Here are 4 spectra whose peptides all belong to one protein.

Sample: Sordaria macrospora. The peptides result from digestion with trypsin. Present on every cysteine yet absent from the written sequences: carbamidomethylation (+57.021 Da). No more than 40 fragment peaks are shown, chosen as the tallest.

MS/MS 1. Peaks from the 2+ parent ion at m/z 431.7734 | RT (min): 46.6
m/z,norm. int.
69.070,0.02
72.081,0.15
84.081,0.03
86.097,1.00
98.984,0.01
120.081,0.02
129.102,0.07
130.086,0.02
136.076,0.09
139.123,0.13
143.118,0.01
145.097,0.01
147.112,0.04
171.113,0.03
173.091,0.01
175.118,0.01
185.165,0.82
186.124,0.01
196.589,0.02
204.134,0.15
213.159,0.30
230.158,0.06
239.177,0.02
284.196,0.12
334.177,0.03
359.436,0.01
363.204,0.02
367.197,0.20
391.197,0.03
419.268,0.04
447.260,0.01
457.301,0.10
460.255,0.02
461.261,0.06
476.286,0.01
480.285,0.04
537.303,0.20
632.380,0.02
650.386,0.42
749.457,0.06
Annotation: 147.11 = y1 | 204.13 = y2 | 367.20 = y3 | 480.29 = y4 | 537.30 = y5 | 650.39 = y6 | 749.46 = y7 | 213.16 = b2 | 129.10 = y1-H2O | 130.09 = y1-NH3 | 186.12 = y2-H2O | 185.17 = a2 | 143.12 = int(IG-CO) | 171.11 = int(IG) | 284.20 = int(IGL) | 334.18 = int(GLY) | 391.20 = int(GLYG) | 447.26 = int(IGLY) | 72.08 = Imm-V | 84.08 = Imm-K-NH3 | 86.10 = Imm-L/I | 136.08 = Imm-Y
Top candidate: IVIGLYGK [99%]

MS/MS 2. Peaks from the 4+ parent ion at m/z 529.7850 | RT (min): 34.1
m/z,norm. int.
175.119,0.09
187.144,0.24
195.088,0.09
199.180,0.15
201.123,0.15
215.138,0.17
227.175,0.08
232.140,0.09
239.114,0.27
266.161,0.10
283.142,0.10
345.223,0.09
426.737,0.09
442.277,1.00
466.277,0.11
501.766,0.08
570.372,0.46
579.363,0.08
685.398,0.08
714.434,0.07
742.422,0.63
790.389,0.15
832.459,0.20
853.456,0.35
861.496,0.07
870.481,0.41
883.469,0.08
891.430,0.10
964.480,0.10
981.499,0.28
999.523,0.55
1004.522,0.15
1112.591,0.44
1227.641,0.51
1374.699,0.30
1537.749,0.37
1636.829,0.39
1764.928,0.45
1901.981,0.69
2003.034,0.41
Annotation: 175.12 = y1 | 232.14 = y2 | 345.22 = y3 | 442.28 = y4 | 570.37 = y5 | 685.40 = y6 | 870.48 = y8 | 999.52 = y9 | 1112.59 = y10 | 1227.64 = y11 | 1537.75 = y13 | 1636.83 = y14 | 1764.93 = y15 | 1901.98 = y16 | 2003.03 = y17 | 215.14 = b2 | 579.36 = b5 | 742.42 = b6 | 1004.52 = b8 | 1374.70 = b11 | 853.46 = y8-NH3 | 426.74 = y8-H2O(2+) | 981.50 = y9-H2O | 187.14 = a2 | 714.43 = a6 | 239.11 = int(TH) | 266.16 = int(HK) | 466.28 = int(THKV)
Top candidate: ITHKVYFDIEQGDKPLGR [99%]

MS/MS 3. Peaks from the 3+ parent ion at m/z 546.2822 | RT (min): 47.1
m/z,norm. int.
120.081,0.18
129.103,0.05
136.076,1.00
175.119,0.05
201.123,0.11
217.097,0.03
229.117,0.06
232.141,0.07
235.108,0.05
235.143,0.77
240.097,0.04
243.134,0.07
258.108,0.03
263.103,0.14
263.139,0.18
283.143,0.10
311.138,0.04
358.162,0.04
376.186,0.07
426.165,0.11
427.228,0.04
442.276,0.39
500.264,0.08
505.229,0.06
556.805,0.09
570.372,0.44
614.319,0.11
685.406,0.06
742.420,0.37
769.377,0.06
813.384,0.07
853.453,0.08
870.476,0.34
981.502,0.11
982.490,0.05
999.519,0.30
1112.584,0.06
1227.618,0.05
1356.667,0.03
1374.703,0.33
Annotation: 175.12 = y1 | 232.14 = y2 | 442.28 = y4 | 570.37 = y5 | 685.41 = y6 | 742.42 = y7 | 870.48 = y8 | 999.52 = y9 | 500.26 = y9(2+) | 556.81 = y10(2+) | 1227.62 = y11 | 614.32 = y11(2+) | 1374.70 = y12 | 769.38 = y13(2+) | 263.14 = b2 | 853.45 = y8-NH3 | 427.23 = y8-NH3(2+) | 981.50 = y9-H2O | 982.49 = y9-NH3 | 235.14 = a2 | 201.12 = int(DI-CO) | 229.12 = int(DI) | 235.11 = int(FD-CO) | 240.10 = int(EQ-H2O) | 243.13 = int(IE) | 258.11 = int(EQ) | 263.10 = int(FD) | 283.14 = int(YF-CO) | 311.14 = int(YF) | 358.16 = int(DIE) | 376.19 = int(FDI) | 426.17 = int(YFD) | 505.23 = int(FDIE) | 120.08 = Imm-F | 136.08 = Imm-Y
Top candidate: VYFDIEQGDKPLGR [99%]

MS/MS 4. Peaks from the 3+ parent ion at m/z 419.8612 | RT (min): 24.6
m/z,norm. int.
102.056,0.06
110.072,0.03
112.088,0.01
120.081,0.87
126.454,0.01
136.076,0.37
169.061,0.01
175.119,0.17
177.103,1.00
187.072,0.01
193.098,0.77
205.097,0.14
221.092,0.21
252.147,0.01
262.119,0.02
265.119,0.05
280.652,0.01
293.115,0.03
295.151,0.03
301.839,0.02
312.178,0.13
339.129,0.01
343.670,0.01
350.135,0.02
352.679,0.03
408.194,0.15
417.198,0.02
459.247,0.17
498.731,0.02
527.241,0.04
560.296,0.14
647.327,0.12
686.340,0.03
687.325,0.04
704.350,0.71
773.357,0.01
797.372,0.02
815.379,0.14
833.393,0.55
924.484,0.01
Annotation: 175.12 = y1 | 312.18 = y2 | 459.25 = y3 | 560.30 = y4 | 280.65 = y4(2+) | 647.33 = y5 | 704.35 = y6 | 352.68 = y6(2+) | 833.39 = y7 | 417.20 = y7(2+) | 498.73 = y8(2+) | 527.24 = y9(2+) | 205.10 = b2 | 262.12 = b3 | 295.15 = y2-NH3 | 686.34 = y6-H2O | 687.33 = y6-NH3 | 343.67 = y6-H2O(2+) | 815.38 = y7-H2O | 408.19 = y7-H2O(2+) | 177.10 = a2 | 169.06 = int(EG-H2O) | 187.07 = int(EG) | 193.10 = int(GY-CO) | 221.09 = int(GY) | 265.12 = int(YE-CO) | 293.12 = int(YE) | 350.14 = int(GYE) | 102.06 = Imm-E | 110.07 = Imm-H | 112.09 = Imm-R-NH3 | 120.08 = Imm-F | 136.08 = Imm-Y
Top candidate: GFGYEGSTFHR [99%]

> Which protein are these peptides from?
Peptidyl-prolyl cis-trans isomerase (SMACR_07541, A0A8S8ZZB6).

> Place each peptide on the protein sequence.
ITHKVYFDIEQGDKPLGR (33-50), VYFDIEQGDKPLGR (37-50), IVIGLYGK (51-58), GFGYEGSTFHR (76-86).

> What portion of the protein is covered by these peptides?
Covered residues: 37/207 (18%).